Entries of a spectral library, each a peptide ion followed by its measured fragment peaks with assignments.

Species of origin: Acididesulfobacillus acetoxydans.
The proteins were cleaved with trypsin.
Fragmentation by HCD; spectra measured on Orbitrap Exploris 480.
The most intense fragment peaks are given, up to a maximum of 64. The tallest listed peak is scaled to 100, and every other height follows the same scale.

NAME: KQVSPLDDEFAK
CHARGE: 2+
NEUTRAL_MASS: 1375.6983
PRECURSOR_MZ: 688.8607
#Product m/z	I	ion
1248.62	35	y11
1231.60	24	y11-NH3
1230.61	16	b11
1159.57	7	b10
1120.56	89	y10
1108.46	7
1021.49	73	y9
1012.50	16	b9
934.46	79	y8
883.96	7
883.45	18	b8
734.71	12
734.37	19
724.32	10	y6
680.34	28
679.85	22	parent-H2O 2+
671.35	17
616.30	7	y11-NH3 2+
615.81	8	b11 2+
609.29	20	y5
553.29	11
494.26	21	y4
467.73	11	y8 2+
443.27	16	b4
441.20	7	internal-PLDD
425.25	10	b4-H2O
365.22	15	y3
356.23	24	b3
339.21	6	b3-NH3
338.22	8	b3-H2O
257.16	16	b2
240.13	30	b2-NH3
239.15	23	b2-H2O
228.14	8	internal-QV
222.13	10
218.15	13	y2
205.10	6
200.14	13	y2-H2O
183.15	13
175.12	12
171.11	11
147.11	20	y1
130.09	8	y1-NH3
129.10	100	y1-H2O
120.08	26	imm F
105.79	5
101.11	7	a1
101.07	10	imm Q
Est. probability: 99%